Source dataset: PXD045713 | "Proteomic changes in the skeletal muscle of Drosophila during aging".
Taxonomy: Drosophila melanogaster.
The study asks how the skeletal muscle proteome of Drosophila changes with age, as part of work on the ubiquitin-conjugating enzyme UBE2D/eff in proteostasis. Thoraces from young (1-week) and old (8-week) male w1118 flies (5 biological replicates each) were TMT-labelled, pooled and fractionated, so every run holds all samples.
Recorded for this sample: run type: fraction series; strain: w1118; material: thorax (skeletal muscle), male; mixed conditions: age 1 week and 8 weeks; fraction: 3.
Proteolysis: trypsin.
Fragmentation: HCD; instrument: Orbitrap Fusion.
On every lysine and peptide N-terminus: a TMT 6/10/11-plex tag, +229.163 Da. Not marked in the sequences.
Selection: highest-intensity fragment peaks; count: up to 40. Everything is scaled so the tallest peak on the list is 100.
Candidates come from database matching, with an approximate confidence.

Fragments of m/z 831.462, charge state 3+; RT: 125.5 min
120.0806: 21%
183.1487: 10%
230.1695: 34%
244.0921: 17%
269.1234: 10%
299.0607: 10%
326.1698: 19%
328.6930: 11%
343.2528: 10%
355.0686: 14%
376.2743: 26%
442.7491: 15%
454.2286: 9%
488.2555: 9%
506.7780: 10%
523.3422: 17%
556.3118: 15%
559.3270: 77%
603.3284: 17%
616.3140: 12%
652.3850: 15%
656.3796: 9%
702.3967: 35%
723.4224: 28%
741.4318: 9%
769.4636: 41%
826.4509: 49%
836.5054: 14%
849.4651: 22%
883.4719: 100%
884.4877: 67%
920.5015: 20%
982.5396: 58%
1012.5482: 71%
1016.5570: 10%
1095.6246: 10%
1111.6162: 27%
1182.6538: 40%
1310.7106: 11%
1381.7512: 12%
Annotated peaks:
- y8, 883.4719
- b3, 559.3270
- b7, 1012.5482
- b6, 884.4877
- y9, 982.5396
- y7, 826.4509
- b5, 769.4636
- b9, 1182.6538
- cleaved tag, 230.1695
- b8, 1111.6162
- int PLD, 326.1698
- int DQ, 244.0921
- y5, 616.3140
- y13, 1381.7512
- b10, 1310.7106
- y10, 1095.6246
- b1, 343.2528
- int PLDQ, 454.2286
- b4, 656.3796
- y4, 488.2555
Interpretation: LSEPLDQVAQSLVGPLQQQGR [very strong, 99%]
Elemental formula: C105[13C]4H183N30[15N]O35
Theoretical neutral mass: 2491.3597 Da
Explained intensity: 67%
Bonds covered: 15 of 20
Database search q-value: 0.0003
Precursor neutral mass: 2491.364 Da
Order taken from the database: S2-E3, P15-L16, Q18-R21